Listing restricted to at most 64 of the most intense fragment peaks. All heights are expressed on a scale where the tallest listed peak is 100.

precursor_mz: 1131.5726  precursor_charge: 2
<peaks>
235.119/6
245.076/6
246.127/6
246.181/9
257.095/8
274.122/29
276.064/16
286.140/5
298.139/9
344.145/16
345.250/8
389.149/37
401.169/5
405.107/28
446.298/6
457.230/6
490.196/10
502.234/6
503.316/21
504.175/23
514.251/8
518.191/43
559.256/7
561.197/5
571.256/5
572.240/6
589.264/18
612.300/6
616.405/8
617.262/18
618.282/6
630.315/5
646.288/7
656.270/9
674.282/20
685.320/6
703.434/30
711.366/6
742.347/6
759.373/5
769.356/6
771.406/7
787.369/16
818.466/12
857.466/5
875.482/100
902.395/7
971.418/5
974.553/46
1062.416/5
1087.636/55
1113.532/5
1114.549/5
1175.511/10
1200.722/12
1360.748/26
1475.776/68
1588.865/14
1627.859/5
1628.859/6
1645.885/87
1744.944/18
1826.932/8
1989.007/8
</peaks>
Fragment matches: 246.181 = y2, 345.250 = y3, 446.298 = y4, 503.316 = y5, 616.405 = y6, 703.434 = y7, 818.466 = y8, 875.482 = y9, 974.553 = y10, 1087.636 = y11, 1200.722 = y12, 1360.748 = y13, 1475.776 = y14, 1588.865 = y15, 1645.885 = y16, 1744.944 = y17, 1989.007 = y19, 274.122 = b2, 389.149 = b3, 518.191 = b4, 617.262 = b5, 674.282 = b6, 787.369 = b7, 902.395 = b8, 1062.416 = b9, 1175.511 = b10, 857.466 = y9-H2O, 1627.859 = y16-H2O, 1628.859 = y16-NH3, 656.270 = b6-H2O, 769.356 = b7-H2O, 246.127 = a2, 490.196 = a4, 589.264 = a5, 646.288 = a6, 759.373 = a7, 245.076 = int DE, 276.064 = int C(cam)D, 286.140 = int EVG, 344.145 = int DEV, 401.169 = int DEVG, 405.107 = int C(cam)DE, 502.234 = int IDC(cam)I, 504.175 = int C(cam)DEV
Suggested sequence: LC(cam)DEVGIDC(cam)ILVGDSLGTVVK (99%)
Mods: carbamidomethylation on C2 and carbamidomethylation on C9
Molecular formula: C96H164N24O34S2
Share of listed intensity explained: 88%
Bond coverage: 18 of 20
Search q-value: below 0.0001
Protein: 3-methyl-2-oxobutanoate hydroxymethyltransferase (panB, O67783)
Location: 31-51
Taxon: Aquifex aeolicus
Measured neutral mass: 2261.131 Da
Residues the ladder does not order: L1-C2, V20-K21

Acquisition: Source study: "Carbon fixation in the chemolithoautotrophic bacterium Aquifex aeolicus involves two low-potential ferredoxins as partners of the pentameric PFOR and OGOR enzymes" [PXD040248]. The sample analysed here came from Aquifex aeolicus. Protease: trypsin. Setup: Q Exactive, HCD.